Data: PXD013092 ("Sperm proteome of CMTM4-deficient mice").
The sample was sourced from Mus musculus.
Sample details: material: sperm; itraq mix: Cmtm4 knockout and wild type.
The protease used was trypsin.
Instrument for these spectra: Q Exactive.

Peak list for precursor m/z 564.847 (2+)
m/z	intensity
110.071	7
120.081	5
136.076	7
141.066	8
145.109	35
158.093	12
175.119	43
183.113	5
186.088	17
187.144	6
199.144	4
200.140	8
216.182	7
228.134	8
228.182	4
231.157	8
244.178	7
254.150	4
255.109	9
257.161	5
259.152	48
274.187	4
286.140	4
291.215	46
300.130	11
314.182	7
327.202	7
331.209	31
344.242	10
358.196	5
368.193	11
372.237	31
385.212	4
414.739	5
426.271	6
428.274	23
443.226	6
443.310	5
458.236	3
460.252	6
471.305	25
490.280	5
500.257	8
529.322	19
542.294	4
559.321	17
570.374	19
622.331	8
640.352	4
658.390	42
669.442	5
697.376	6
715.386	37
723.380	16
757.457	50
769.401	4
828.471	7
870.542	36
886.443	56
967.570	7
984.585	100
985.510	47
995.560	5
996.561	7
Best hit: (itraq4)-NIVVVEGVR (99%)
Modifications: an iTRAQ 4-plex tag on the N-terminus
Cleavages seen: 8 of 8
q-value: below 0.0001
Precursor neutral mass: 1127.679 Da
Order taken from the database: none
Interpreted peaks: 145.109 intact tag; 158.093 y1-17; 175.119 y1; 199.144 VV internal; 231.157 a1; 257.161 y2-17; 259.152 b1; 274.187 y2; 286.140 VEG internal; 314.182 y3-17; 331.209 y3; 344.242 a2; 372.237 b2; 443.226 y4-17; 443.310 a3; 460.252 y4; 471.305 b3; 542.294 y5-17; 559.321 y5; 570.374 b4; 658.390 y6; 669.442 b5; 757.457 y7; 870.542 y8